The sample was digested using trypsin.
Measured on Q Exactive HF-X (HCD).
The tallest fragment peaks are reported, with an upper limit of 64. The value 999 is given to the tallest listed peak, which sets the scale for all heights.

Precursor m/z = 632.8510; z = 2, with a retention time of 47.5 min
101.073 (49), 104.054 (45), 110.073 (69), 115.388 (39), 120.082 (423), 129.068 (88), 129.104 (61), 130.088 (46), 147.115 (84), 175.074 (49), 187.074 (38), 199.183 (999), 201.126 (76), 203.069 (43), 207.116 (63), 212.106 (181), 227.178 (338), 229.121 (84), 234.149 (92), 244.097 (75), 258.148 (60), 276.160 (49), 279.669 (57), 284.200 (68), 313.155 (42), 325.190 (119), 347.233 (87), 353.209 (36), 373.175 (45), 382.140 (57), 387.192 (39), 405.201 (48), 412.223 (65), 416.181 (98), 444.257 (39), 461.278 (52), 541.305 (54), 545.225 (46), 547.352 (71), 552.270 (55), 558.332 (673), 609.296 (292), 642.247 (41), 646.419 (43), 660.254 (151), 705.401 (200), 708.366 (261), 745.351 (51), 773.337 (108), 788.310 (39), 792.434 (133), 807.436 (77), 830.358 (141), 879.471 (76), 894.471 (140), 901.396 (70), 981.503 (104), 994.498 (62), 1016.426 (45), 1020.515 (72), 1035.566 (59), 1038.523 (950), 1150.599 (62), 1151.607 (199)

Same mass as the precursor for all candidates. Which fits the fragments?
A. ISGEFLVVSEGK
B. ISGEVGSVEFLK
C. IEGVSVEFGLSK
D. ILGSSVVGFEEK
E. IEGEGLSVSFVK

Answer: D
In terms of matched b and y ions, the counts are 5 for A, 5 for B, 4 for C, 13 for D and 2 for E.

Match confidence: almost certain, 99%
Annotation: imm(F) = 120.082; y(1)-18 = 129.104; y(1)-17 = 130.088; y(1) = 147.115; int. SS = 175.074; a(2) = 199.183; b(2) = 227.178; y(2)-18 = 258.148; y(2) = 276.160; b(3) = 284.200; y(3)-18 = 387.192; y(3) = 405.201; y(4) = 552.270; y(5) = 609.296; y(6) = 708.366; y(7) = 807.436; y(8) = 894.471; y(9) = 981.503; y(10)-18 = 1020.515; y(10) = 1038.523; y(11) = 1151.607
Probably co-isolated: MFHEDIGADSSFPNLSK/3 at m/z 632.30, with y(2) = 234.149; y(3) = 347.233; b(3) = 416.181; y(4) = 461.278; b(4) = 545.225; y(5) = 558.332; b(5) = 660.254; y(6) = 705.401; b(6) = 773.337; y(7) = 792.434; b(7) = 830.358; y(8) = 879.471; b(8) = 901.396; y(9) = 994.498; b(9) = 1016.426